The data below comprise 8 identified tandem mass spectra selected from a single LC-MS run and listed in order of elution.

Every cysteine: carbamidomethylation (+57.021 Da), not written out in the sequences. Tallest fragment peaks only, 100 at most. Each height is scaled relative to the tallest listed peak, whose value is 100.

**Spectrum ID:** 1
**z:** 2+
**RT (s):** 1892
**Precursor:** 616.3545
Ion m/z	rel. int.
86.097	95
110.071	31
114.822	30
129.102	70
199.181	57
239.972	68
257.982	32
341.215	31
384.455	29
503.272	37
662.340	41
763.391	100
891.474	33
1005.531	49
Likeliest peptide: IINKTSSDVVR (90%)
Bond coverage: 4 of 10
What each peak is: immonium L/I = 86.097 | a2 = 199.181 | b3 = 341.215 | y9^2 = 503.272 | y6 = 662.340 | y7 = 763.391 | y8 = 891.474 | y9 = 1005.531

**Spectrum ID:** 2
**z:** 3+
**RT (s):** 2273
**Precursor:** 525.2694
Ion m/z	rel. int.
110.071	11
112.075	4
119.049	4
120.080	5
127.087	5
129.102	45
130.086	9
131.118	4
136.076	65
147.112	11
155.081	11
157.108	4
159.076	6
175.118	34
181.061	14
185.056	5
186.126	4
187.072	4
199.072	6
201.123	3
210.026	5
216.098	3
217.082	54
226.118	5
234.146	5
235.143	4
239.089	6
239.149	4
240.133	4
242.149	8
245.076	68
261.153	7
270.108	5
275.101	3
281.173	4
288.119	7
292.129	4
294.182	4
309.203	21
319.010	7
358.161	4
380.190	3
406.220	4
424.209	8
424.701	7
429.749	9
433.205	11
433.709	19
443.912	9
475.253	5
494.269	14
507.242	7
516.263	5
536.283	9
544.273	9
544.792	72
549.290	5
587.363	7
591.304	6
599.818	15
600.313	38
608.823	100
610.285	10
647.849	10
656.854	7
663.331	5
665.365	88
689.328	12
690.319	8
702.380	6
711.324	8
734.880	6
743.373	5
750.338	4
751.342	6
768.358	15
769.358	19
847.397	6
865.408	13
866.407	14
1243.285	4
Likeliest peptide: DELQTERDNGIKR (99%)
Bond coverage: 8 of 12
What each peak is: y1-H2O = 157.108 | y1 = 175.118 | a2 = 217.082 | int LQ = 242.149 | b2 = 245.076 | y5^2 = 294.182 | b3 = 358.161 | y10^3 = 406.220 | y7^2 = 429.749 | y11^3 = 443.912 | y8^2 = 494.269 | y9-NH3^2 = 536.283 | y9^2 = 544.792 | y5 = 587.363 | y10-H2O^2 = 599.818 | y10-NH3^2 = 600.313 | y10^2 = 608.823 | y11-NH3^2 = 656.854 | y11^2 = 665.365 | y6 = 702.380

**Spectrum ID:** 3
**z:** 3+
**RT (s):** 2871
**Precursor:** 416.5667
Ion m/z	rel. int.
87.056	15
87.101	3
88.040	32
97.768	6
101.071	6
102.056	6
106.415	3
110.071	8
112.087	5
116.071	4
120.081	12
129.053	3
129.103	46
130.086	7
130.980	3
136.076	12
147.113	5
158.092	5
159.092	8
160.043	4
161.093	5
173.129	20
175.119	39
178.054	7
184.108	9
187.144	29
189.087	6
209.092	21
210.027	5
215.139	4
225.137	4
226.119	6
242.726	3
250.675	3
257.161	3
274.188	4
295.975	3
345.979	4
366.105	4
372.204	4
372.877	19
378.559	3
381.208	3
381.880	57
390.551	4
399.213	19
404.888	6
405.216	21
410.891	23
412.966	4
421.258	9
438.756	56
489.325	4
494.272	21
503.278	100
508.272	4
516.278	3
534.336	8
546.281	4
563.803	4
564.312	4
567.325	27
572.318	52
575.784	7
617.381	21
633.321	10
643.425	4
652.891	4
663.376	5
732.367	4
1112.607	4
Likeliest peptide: NKEGRELFVR (99%)
Bond coverage: 8 of 9; Source protein: Photosystem II CP47 reaction center protein (psbB, P56777); Organism: Arabidopsis thaliana
What each peak is: a1 = 87.056 | immonium E = 102.056 | immonium R-NH3 = 112.087 | immonium F = 120.081 | y1-NH3 = 158.092 | y1 = 175.119 | b2-H2O = 225.137 | b2-NH3 = 226.119 | y2-NH3 = 257.161 | y2 = 274.188 | b7-H2O^2 = 405.216 | prec-NH3^3 = 410.891 | y3 = 421.258 | y7^2 = 438.756 | y8-H2O^2 = 494.272 | y8^2 = 503.278 | y4 = 534.336 | y9^2 = 567.325 | y5 = 663.376

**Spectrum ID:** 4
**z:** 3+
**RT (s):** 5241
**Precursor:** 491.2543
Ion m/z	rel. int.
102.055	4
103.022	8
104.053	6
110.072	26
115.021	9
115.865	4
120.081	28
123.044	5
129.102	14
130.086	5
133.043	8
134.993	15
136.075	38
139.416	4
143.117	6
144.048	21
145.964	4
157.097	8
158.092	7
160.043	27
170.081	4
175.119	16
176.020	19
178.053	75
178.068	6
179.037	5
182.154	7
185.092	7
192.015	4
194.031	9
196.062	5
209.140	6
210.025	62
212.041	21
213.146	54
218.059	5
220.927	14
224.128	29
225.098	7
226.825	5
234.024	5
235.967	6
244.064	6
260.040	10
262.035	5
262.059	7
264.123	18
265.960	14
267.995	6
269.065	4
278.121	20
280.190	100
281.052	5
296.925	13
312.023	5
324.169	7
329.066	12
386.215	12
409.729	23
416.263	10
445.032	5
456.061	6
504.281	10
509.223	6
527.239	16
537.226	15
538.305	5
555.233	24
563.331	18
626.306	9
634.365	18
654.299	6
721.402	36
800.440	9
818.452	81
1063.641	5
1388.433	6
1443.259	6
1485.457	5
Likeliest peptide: CGLSHVPSAFQIR (99%)
Bond coverage: 8 of 12
What each peak is: immonium H = 110.072 | immonium F = 120.081 | a1 = 133.043 | y1-NH3 = 158.092 | y1 = 175.119 | b2 = 218.059 | b5^2 = 278.121 | int SHV = 324.169 | y7^2 = 409.729 | y3 = 416.263 | a5 = 527.239 | b5-H2O = 537.226 | b5 = 555.233 | y4 = 563.331 | a6 = 626.306 | y5 = 634.365 | b6 = 654.299 | y6 = 721.402 | y7-H2O = 800.440 | y7 = 818.452

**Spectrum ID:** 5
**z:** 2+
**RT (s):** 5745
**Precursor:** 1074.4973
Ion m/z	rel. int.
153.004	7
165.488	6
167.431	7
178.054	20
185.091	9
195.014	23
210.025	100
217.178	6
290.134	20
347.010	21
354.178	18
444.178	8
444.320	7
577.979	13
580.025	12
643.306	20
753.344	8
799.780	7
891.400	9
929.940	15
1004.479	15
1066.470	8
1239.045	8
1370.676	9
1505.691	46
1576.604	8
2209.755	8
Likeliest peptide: GRDDFSNVLKEEDPANAPSS (90%)
Bond coverage: 5 of 19
What each peak is: y3 = 290.134 | int PANA = 354.178 | b4 = 444.178 | y7 = 643.306 | b13^2 = 753.344 | b8 = 891.400 | b17^2 = 929.940 | b9 = 1004.479 | b13 = 1505.691

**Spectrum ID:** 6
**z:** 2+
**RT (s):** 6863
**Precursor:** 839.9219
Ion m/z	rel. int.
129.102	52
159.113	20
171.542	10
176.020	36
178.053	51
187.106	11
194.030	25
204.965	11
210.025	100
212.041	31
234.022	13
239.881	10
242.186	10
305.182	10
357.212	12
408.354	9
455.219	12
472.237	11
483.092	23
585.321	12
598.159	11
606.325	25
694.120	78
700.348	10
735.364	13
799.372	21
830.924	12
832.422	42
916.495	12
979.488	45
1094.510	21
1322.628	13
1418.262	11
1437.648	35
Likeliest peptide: KLDDIDFPEGPFGTK (99%)
Bond coverage: 9 of 14
What each peak is: y1-H2O = 129.102 | b2 = 242.186 | y3 = 305.182 | b3 = 357.212 | b4-NH3 = 455.219 | b4 = 472.237 | b5 = 585.321 | y6 = 606.325 | b6 = 700.348 | y7 = 735.364 | y8 = 832.422 | y9 = 979.488 | y10 = 1094.510 | y12 = 1322.628 | y13 = 1437.648

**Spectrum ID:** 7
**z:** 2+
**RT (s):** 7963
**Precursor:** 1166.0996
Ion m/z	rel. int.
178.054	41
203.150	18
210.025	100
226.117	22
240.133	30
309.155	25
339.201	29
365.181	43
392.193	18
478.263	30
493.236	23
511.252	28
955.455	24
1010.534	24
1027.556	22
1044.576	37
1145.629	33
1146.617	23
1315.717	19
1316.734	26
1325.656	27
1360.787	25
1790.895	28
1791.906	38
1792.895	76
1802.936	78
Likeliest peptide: TTGPATPAGDFGITPEQLVIMSK (90%)
Bond coverage: 6 of 22
What each peak is: int GPA = 226.117 | y3 = 365.181 | y4 = 478.263 | b6-H2O = 511.252 | y9-NH3 = 1027.556 | y9 = 1044.576 | y10 = 1145.629 | y12 = 1315.717 | y17 = 1802.936

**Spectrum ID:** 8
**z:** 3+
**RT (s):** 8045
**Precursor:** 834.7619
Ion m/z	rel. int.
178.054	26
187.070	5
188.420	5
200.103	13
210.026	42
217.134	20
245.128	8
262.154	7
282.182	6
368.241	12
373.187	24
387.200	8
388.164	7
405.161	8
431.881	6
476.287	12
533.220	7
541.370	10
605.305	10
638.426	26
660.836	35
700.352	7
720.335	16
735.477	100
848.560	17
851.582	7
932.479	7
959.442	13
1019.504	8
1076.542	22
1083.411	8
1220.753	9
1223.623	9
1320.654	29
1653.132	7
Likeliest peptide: AQMQQLQMYCPFQLPPPAIIK (90%)
Bond coverage: 8 of 20
What each peak is: b2 = 200.103 | int PAI = 282.182 | y7^2 = 368.241 | int LQM = 373.187 | int QMQ = 388.164 | int CPF = 405.161 | int PPPAI = 476.287 | int CPFQ = 533.220 | y5 = 541.370 | y6 = 638.426 | b6 = 700.352 | y7 = 735.477 | y8 = 848.560 | b8 = 959.442 | y11 = 1220.753
Probable second peptide in the scan: EGYPFGSLVDFAPDR (2+, m/z 835.40): b2 = 187.070 | y3 = 387.200 | y5 = 605.305 | y6 = 720.335 | y8 = 932.479 | y10 = 1076.542 | y12 = 1320.654

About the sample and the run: Sample from Arabidopsis thaliana. Immunoprecipitation and mass spectrometry of Pol IV complexes from Arabidopsis flowers. NRPD1-3xFLAG variants (wild type, CYC to AAA, YPMF to AAAA) were expressed in nrpd1-3 mutants to test association with CLSY proteins. Non-transgenic wild type controls were used for CLSY IPs. The sample: material: flowers, immunoprecipitated. Protease for the digest: trypsin. The mass spectrometer used for acquisition was Q Exactive.